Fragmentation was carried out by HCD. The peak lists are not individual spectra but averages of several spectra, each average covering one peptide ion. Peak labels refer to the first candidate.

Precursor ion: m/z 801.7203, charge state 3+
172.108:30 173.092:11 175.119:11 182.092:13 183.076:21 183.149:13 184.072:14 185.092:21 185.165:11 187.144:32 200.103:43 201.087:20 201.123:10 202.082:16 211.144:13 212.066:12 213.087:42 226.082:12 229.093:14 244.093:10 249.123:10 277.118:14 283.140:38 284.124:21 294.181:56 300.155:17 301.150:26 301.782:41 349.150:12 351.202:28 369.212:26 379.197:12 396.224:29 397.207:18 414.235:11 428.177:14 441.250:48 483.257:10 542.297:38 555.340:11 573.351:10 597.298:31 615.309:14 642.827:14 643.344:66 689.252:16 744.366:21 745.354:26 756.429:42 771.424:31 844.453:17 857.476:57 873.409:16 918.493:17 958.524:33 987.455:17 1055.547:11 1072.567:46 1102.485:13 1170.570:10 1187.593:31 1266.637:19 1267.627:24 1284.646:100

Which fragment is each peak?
{"y2 +FK": 294.181, "y3 +F": 441.250, "y4 +T": 542.297, "y5 +T": 643.344, "y6 +L": 756.429, "y7 +T": 857.476, "y8 +T": 958.524, "y9 +N": 1072.567, "y10 +D": 1187.593, "y11 +P": 1284.646, "y11²⁺": 642.827, "b2 +QA": 200.103, "b3 +T": 301.150, "b4 +I": 414.235, "b6 +SN": 615.309, "y9-NH3": 1055.547, "y10-NH3": 1170.570, "y11-H2O": 1266.637, "y11-NH3": 1267.627, "b2-H2O": 182.092, "b2-NH3": 183.076, "b3-H2O": 283.140, "b3-NH3": 284.124, "b4-H2O": 396.224, "b4-NH3": 397.207, "b5-H2O": 483.257, "b6-H2O": 597.298, "b7-H2O": 744.366, "b7-NH3": 745.354, "b8-H2O": 873.409, "b9-H2O": 987.455, "a2": 172.108, "int. AT": 173.092, "int. SN-H2O": 184.072, "int. PD-CO": 185.092, "int. IS": 201.123, "int. SN": 202.082, "int. PD": 213.087, "int. EN-H2O": 226.082, "int. NN": 229.093, "int. EN": 244.093, "int. TF": 249.123, "int. FE": 277.118, "int. SNF": 349.150, "int. PDNT": 428.177}

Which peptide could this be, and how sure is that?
{"QATISNFENNPDNTTLTTFFK": 0.99}